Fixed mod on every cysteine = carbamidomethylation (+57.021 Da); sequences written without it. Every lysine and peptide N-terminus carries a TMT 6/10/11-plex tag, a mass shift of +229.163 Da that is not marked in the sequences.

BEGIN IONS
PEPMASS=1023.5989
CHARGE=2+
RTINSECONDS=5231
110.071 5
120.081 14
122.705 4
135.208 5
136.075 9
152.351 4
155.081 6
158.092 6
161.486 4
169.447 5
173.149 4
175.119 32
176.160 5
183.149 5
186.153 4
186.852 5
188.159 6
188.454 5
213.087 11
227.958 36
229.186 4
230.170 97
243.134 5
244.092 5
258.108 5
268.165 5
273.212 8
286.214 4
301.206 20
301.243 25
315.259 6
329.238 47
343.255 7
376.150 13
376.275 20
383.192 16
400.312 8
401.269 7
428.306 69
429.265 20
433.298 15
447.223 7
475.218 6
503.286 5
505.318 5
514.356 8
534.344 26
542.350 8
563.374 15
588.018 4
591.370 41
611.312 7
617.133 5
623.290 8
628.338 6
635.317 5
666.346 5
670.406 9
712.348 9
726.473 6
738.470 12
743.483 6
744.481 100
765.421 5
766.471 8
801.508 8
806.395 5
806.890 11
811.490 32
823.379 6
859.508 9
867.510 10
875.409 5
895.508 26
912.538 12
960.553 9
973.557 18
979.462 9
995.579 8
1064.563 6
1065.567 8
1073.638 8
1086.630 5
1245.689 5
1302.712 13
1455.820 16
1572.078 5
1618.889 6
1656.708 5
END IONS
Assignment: VVYPLGDITDPLTGK (secure)
Mods: only the fixed ones
Elemental formula: C89[13C]8H158N18[15N]2O27
Precursor mass error: +0.9 ppm
Matched intensity: 54%
From protein: GEO07594p1 (mRpS17, Q9W199)
Location: 79-93
Protein's organism: Drosophila melanogaster
Neutral mass: 2045.183 Da
Residues whose order the peaks leave open: P4-L5, G6-D7, P11-L12
Peaks accounted for:
Y immonium	136.075
internal DP	213.087
whole tag	230.170
internal PLG	268.165
a1	301.243
b1	329.238
y1	376.275
internal PLGD	383.192
a2	400.312
b2	428.306
y2	433.298
y3	534.344
a3	563.374
b3	591.370
b4-H2O	670.406
y5-H2O	726.473
y5	744.481
b5	801.508
y6	859.508
y7	960.553
b7	973.557
y8	1073.638
b8	1086.630
y10	1245.689
b10	1302.712
y12	1455.820
y13	1618.889

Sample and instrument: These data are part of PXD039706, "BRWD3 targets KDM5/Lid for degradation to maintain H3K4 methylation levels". organism=Drosophila melanogaster. Sample conditions: material: embryos; time: 18-24 h after egg laying; extract: anti-HA immunoprecipitation; mixed conditions: BRWD3-HA IP and Oregon-R control IP, 3 replicates each. For digestion, trypsin was used. The instrument in this experiment was Orbitrap Fusion; ions were fragmented by HCD.